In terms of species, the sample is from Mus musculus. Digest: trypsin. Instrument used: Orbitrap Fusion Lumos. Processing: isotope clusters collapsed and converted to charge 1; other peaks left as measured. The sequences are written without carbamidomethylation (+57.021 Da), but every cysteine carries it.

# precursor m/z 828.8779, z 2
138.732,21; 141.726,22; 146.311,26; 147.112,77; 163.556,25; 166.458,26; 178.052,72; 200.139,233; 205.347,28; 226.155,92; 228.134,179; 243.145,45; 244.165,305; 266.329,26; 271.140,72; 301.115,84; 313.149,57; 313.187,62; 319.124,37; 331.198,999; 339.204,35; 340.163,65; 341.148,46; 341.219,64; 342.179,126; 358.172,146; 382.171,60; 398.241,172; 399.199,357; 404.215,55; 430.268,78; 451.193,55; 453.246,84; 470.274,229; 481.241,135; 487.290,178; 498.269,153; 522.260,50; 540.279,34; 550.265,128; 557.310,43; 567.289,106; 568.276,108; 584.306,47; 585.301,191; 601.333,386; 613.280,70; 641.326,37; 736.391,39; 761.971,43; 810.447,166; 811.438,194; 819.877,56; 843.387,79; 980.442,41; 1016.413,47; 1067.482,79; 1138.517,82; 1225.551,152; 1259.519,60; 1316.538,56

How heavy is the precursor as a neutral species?
1655.741 Da = 2 × (m/z − 1.00728).

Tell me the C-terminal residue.
Lysine, K.

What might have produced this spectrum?
SSSGISASHSDGADGPPK - very strong, 99%

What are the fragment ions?
y1	147.112
y2-H2O	226.155
y2	244.165
b4-H2O	301.115
b4	319.124
internal-ADGP	341.148
y3	341.219
y4	398.241
y6	584.306
y13^2	613.280
y7	641.326
prec-H2O^2	819.877
y9	843.387
y10	980.442
y11	1067.482
y12	1138.517
y13	1225.551
b14	1259.519
b15	1316.538

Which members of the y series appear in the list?
y1, y2, y3, y4, y6, y7, y9, y10, y11, y12 and y13.

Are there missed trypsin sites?
Missed sites: 0.

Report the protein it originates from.
Ligand dependent nuclear receptor corepressor (Lcor, A0A571BF12), residues 1164 to 1181.